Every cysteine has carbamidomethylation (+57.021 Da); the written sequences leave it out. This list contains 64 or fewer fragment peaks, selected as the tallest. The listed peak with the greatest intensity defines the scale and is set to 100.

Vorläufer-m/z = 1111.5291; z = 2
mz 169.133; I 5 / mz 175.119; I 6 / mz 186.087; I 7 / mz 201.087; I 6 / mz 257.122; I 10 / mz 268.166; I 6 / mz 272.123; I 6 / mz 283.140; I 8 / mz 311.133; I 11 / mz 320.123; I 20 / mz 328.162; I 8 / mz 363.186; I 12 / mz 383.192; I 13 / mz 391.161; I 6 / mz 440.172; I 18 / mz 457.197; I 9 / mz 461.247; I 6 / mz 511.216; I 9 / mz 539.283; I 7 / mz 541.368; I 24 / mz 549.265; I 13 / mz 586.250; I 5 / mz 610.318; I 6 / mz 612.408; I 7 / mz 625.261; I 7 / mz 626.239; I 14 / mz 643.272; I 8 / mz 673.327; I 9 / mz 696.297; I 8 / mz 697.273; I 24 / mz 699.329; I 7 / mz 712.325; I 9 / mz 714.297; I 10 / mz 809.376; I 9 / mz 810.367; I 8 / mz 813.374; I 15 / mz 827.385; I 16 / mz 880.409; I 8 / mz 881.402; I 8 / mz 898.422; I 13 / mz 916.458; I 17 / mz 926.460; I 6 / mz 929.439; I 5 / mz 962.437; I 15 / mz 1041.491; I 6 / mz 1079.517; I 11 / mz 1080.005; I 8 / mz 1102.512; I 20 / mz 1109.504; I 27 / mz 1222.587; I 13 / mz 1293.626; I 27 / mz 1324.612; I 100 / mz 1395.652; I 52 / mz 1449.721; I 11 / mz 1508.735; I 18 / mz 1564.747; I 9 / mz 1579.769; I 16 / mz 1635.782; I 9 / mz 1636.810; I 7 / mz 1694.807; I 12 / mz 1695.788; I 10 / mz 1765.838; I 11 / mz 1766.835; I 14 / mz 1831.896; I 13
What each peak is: y10 = 1324.61; y11 = 1395.65; b8-NH3 = 697.27; precursor-H2O++ = 1102.51; y12 = 1508.74; b5-NH3 = 440.17; y13 = 1579.77; b9 = 827.39; y6 = 813.37; y15 isotope = 1766.84; b7-NH3 = 626.24; y4 = 549.27; b10 = 898.42; y14 = 1694.81; y3 = 363.19; y15 = 1765.84; b4-NH3 = 311.13; b3 = 257.12; b8 = 714.30; b5 = 457.20; y5 = 712.33; b6-NH3 = 511.22; b9-H2O = 809.38; b9-NH3 = 810.37; b10-NH3 = 881.40; b10-H2O = 880.41; b8-H2O = 696.30; b4 = 328.16; b7 = 643.27; b2 = 186.09; b7-H2O = 625.26; y7 = 926.46; internal AAE = 272.12; internal AE = 201.09; y8 = 1041.49
Likeliest peptide: QGAAEADALAPWDITYWSEK
P(correct): 90%
Alternative assignments: none close
PTMs: none
Molecular formula: C101H144N24O33
Precursor error: +4.9 ppm
Intensity explained: 62%
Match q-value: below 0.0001
Observed mass: 2221.044 Da

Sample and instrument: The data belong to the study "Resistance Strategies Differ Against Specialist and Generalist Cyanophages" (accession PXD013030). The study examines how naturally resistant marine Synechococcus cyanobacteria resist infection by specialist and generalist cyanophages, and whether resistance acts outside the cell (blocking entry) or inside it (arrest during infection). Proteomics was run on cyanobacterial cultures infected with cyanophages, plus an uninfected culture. Proteins were proteolysed with trypsin. The spectra come from Q Exactive, and fragmentation was by HCD.